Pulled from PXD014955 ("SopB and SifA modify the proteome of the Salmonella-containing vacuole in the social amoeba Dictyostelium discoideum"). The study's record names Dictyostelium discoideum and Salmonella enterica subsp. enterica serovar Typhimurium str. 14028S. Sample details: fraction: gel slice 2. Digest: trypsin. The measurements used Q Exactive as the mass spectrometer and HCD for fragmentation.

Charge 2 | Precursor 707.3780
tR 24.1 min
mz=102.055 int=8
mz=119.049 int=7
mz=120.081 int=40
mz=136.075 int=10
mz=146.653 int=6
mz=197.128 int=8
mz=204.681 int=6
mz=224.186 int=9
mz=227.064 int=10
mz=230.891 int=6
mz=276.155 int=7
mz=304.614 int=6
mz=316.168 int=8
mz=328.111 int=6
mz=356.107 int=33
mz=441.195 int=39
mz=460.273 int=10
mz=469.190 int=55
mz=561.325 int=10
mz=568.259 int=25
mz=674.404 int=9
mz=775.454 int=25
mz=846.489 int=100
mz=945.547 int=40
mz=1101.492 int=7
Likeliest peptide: (pyro)-QDEIVATITALEK (0.99)
PTMs: cyclisation to pyroglutamate on the N-terminus
Elemental formula: C62H104N14O23
Explained intensity: 77%
Backbone bonds with an ion: 9 of 12
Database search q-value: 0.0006
Order not shown by the fragments: Q1-D2, A10-L11, E12-K13
Labelled peaks: 102.055 E immonium, 227.064 b2, 276.155 y2, 328.111 a3, 356.107 b3, 441.195 a4, 460.273 y4, 469.190 b4, 561.325 y5, 568.259 b5, 674.404 y6, 775.454 y7, 846.489 y8, 945.547 y9